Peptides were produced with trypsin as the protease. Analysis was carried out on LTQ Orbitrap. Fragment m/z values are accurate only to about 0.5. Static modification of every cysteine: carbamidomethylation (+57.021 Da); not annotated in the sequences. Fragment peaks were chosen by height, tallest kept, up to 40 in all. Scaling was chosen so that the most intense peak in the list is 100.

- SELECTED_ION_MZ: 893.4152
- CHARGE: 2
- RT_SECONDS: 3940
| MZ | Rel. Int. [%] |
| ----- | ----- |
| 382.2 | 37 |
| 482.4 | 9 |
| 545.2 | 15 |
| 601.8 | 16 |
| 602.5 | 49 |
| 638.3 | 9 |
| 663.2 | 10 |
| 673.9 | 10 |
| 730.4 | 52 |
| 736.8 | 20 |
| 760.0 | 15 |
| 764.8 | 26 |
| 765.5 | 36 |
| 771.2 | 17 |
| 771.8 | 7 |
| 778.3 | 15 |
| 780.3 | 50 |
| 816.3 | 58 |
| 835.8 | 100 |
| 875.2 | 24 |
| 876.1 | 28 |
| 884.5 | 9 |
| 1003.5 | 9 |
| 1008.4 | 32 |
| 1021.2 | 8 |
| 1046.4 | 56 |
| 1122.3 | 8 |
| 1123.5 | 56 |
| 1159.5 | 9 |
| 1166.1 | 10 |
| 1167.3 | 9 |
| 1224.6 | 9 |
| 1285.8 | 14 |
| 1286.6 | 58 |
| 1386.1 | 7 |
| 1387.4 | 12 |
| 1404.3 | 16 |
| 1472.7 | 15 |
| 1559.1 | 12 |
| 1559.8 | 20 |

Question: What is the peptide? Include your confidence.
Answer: LISWYDNEYGYSNR(+6)
Conf.: 99%

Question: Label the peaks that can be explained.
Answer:
1286.6 y10
1123.5 y9
780.3 y12++
602.5 y5
382.2 y3
765.5 y6
1008.4 y8
1559.8 y12
736.8 y11++
1472.7 y11
778.3 b6
545.2 y4
663.2 b5
1224.6 b10-NH3
1003.5 b8-H2O
482.4 b4-H2O
884.5 precursor-H2O++